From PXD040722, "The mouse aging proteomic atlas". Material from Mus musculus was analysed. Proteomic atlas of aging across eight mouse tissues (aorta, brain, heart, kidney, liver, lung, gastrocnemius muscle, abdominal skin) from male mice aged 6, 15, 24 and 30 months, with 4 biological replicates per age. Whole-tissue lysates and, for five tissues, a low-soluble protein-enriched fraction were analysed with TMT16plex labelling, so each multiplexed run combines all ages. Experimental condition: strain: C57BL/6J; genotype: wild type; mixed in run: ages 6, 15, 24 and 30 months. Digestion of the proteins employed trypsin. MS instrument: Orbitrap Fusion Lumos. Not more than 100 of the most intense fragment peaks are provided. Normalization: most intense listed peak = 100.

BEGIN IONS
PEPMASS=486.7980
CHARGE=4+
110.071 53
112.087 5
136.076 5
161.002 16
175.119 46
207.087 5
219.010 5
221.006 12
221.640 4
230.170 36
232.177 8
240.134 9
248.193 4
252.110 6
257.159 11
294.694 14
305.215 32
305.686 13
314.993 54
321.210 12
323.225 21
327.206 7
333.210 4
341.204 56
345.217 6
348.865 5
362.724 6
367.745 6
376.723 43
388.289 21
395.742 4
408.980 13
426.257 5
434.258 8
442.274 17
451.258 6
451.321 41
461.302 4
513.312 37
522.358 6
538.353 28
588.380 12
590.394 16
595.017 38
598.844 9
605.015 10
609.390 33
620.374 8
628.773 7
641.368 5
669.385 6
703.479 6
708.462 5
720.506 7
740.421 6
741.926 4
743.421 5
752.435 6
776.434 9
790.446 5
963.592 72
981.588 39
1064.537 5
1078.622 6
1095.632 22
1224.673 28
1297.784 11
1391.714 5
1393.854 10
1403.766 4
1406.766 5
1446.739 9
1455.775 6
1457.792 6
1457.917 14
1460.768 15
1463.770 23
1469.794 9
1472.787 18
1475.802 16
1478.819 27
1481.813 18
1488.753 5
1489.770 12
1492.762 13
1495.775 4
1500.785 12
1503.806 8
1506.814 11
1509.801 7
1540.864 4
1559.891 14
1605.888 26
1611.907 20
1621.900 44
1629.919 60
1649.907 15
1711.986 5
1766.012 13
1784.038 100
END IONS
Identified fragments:
963.59,y5
175.12,y1
981.59,b3
305.22,cleaved tag
1224.67,b5
1095.63,b4
590.39,y2-NH3
434.26,b1
720.51,y3
703.48,y3-NH3
1078.62,y6
669.39,b6++
112.09,R-NH3 immonium
ID: [+304.2071]-EK[+304.2071]DNEIK[+304.2071]R 99%
PTMs: a TMTpro tag on the N-terminus, a TMTpro tag on K2 and a TMTpro tag on K7; Monoisotopic mass: 1943.1622 Da; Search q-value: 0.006; Observed mass: 1943.163 Da; Order not shown by the fragments: none